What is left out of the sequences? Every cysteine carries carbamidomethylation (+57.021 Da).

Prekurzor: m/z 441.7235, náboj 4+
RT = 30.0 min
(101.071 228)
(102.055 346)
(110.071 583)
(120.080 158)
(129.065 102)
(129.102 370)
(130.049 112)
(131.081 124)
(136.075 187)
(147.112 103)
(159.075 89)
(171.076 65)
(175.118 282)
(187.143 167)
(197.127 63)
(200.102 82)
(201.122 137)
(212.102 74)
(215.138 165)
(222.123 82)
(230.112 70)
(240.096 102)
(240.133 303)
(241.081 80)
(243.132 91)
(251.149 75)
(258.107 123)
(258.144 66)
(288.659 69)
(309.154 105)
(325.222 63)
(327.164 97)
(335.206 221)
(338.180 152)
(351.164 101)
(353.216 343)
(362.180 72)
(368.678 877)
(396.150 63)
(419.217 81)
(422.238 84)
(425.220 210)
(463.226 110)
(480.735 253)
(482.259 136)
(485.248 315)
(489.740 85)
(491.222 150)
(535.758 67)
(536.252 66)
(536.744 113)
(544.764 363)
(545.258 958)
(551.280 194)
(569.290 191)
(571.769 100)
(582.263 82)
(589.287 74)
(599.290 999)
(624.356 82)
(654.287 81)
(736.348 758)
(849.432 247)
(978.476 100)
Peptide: EKLESAQEIHNFYR
Estimated confidence: almost certain
Modifications: none
Monoisotopic mass: 1762.8638 Da
Error: +0.6 ppm
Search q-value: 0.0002
Order not fixed by the main ion series: E1-K2, L3-S5, A6-Q7
Peak labels: 175.118 -> y1 | 338.180 -> y2 | 485.248 -> y3 | 599.290 -> y4 | 736.348 -> y5 | 368.678 -> y5^2 | 849.432 -> y6 | 425.220 -> y6^2 | 978.476 -> y7 | 489.740 -> y7^2 | 589.287 -> y9^2 | 258.144 -> b2 | 582.263 -> y4-NH3 | 480.735 -> y7-H2O^2 | 544.764 -> y8-H2O^2 | 545.258 -> y8-NH3^2 | 240.133 -> b2-H2O | 353.216 -> b3-H2O | 482.259 -> b4-H2O | 569.290 -> b5-H2O | 102.055 -> a1 | 131.081 -> int(SA-CO) | 159.075 -> int(SA) | 200.102 -> int(AQ) | 215.138 -> int(LE-CO) | 230.112 -> int(QE-CO) | 240.096 -> int(QE-H2O) | 243.132 -> int(LE) | 251.149 -> int(IH) | 258.107 -> int(QE) | 101.071 -> immonium Q | 110.071 -> immonium H | 120.080 -> immonium F | 136.075 -> immonium Y

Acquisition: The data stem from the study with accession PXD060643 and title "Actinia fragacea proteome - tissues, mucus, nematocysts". This sample is of Actinia fragacea origin. Cleaved with trypsin. Run on Q Exactive HF.